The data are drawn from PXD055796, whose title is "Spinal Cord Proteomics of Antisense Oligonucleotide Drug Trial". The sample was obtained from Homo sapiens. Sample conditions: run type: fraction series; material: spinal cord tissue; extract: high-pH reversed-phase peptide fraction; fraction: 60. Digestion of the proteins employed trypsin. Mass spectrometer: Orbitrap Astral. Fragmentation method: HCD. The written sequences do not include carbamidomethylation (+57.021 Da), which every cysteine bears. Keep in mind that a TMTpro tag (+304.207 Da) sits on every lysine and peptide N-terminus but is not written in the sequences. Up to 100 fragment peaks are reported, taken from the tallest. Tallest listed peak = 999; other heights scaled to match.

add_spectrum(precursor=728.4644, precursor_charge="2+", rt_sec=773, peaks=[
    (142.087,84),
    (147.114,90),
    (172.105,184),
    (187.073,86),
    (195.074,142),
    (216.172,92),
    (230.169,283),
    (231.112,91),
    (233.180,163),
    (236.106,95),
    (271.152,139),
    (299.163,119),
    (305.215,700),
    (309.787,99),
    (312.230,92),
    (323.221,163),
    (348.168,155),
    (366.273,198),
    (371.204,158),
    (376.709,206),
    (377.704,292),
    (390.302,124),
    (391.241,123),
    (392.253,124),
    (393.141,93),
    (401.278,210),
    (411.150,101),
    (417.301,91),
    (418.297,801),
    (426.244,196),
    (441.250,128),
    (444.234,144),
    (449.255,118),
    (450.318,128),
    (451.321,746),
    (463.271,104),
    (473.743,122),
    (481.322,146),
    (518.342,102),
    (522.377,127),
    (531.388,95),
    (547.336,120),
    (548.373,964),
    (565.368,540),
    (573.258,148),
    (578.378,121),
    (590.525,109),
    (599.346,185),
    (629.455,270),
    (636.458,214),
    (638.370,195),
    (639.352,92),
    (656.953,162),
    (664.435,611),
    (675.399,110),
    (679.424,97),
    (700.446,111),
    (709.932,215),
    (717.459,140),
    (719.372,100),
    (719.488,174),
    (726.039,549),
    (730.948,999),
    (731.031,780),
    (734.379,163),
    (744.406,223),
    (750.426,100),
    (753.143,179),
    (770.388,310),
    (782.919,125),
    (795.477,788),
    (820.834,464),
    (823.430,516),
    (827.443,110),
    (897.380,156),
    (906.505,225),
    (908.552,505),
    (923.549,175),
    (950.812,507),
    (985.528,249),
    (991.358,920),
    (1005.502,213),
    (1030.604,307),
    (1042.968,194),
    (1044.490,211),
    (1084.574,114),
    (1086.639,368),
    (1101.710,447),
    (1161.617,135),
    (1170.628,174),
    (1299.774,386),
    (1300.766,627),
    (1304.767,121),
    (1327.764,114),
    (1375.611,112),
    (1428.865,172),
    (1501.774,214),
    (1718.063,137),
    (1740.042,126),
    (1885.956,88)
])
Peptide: IFVMIPK
Assignment confidence: very likely
Molecular formula: C58[13C]14H120N10[15N]4O14S; Theoretical neutral mass: 1454.9180 Da; Cleavages seen: 6 of 6; Protein match: RNA-binding protein 45 (RBM45, Q8IUH3); Position in protein: 123-129; Taxon: Homo sapiens; Order taken from the database: none
Assignments:
451.321 → y(1) +K
548.373 → y(2) +P
418.297 → b(1) +I
565.368 → b(2) +F
664.435 → b(3) +V
795.477 → b(4) +M
390.302 → a(1)
441.250 → VMIP internal
305.215 → intact tag